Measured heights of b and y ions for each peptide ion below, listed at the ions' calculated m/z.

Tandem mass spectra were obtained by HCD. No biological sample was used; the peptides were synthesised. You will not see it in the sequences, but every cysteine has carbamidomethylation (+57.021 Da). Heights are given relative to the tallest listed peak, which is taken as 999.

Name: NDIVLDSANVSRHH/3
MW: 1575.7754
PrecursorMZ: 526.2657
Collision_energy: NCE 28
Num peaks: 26
156.077 245 y1
230.077 605 b2
268.638 2 y4++
293.136 25 y2
318.172 3 y5++
343.161 459 b3
375.194 16 y6++
410.712 21 y7++
442.230 59 b4
449.237 16 y3
454.228 172 y8++
511.742 307 y9++
536.269 78 y4
555.314 5 b5
568.284 797 y10++
617.818 999 y11++
635.337 27 y5
670.341 1 b6
674.360 370 y12++
711.360 3 b13++
731.873 76 y13++
749.380 38 y6
820.417 16 y7
907.449 21 y8
1022.476 37 y9
1135.560 16 y10

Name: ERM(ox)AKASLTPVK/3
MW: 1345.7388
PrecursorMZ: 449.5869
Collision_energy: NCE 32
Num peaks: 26
147.113 999 y1
246.181 163 y2
286.151 95 b2
316.663 39 b5++
343.234 980 y3
352.181 179 b6++
395.697 96 b7++
422.269 167 y8++
433.186 133 b3
444.282 331 y4
452.239 162 b8++
457.787 14 y9++
502.763 429 b9++
504.223 355 b4
531.305 16 y10++
551.290 170 b10++
557.366 151 y5
600.824 64 b11++
632.318 178 b5
644.398 590 y6
703.356 72 b6
715.435 458 y7
790.388 23 b7
843.530 14 y8
903.472 19 b8
1004.519 59 b9

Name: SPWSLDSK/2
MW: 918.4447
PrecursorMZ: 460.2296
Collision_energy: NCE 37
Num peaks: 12
147.113 211 y1
185.092 242 b2
234.145 999 y2
349.172 330 y3
371.171 145 b3
416.714 125 y7++
458.203 34 b4
462.256 169 y4
549.288 660 y5
686.314 15 b6
735.367 484 y6
832.420 33 y7

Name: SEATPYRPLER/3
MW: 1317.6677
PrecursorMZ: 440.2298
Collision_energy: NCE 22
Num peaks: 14
175.119 10 y1
217.082 218 b2
257.653 1 y4++
288.119 39 b3
335.703 2 y5++
389.167 21 b4
403.196 1 b7++
417.235 6 y6++
465.761 226 y7++
514.298 6 y4
516.285 160 y8++
551.804 999 y9++
616.325 55 y10++
930.516 1 y7

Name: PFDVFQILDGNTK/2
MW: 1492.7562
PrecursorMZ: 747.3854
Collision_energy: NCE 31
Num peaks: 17
147.113 210 y1
245.128 415 b2
248.160 140 y2
360.155 999 b3
419.225 378 y4
459.224 340 b4
534.252 213 y5
606.292 125 b5
647.336 374 y6
734.351 186 b6
760.420 425 y7
847.435 101 b7
888.479 387 y8
1035.547 646 y9
1134.615 152 y10
1249.642 387 y11
1396.711 134 y12

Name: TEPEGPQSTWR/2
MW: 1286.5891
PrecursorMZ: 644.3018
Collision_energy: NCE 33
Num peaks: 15
175.119 115 y1
231.098 147 b2
328.150 24 b3
361.198 30 y2
387.698 28 y6++
416.209 39 y7++
462.246 29 y3
480.730 16 y8++
529.257 999 y9++
549.278 91 y4
677.337 32 y5
774.389 114 y6
831.411 424 y7
960.453 132 y8
1057.506 260 y9

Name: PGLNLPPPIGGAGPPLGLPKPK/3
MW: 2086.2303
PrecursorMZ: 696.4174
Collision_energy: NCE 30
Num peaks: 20
147.113 180 y1
155.081 186 b2
244.166 179 y2
268.166 148 b3
382.208 95 b4
469.313 253 y4
473.808 817 y9++
495.293 217 b5
502.319 263 y10++
537.837 86 y11++
592.345 156 b6
594.859 94 y13++
639.419 149 y6
748.453 242 y16++
796.980 999 y17++
849.556 306 y8
946.608 247 y9
1003.630 189 y10
1141.636 222 b13
1188.710 110 y13

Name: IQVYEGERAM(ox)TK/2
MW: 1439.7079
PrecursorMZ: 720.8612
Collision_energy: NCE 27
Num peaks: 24
147.113 43 y1
242.150 999 b2
248.160 76 y2
341.218 373 b3
395.196 27 y3
466.233 32 y4
504.282 38 b4
550.756 121 y9++
597.285 19 b10++
600.290 340 y10++
622.334 69 y5
633.324 34 b5
647.808 20 b11++
664.319 345 y11++
751.377 40 y6
808.398 317 y7
937.441 273 y8
975.489 40 b8
1046.526 34 b9
1100.504 693 y9
1193.562 85 b10
1199.573 797 y10
1294.610 38 b11
1327.631 35 y11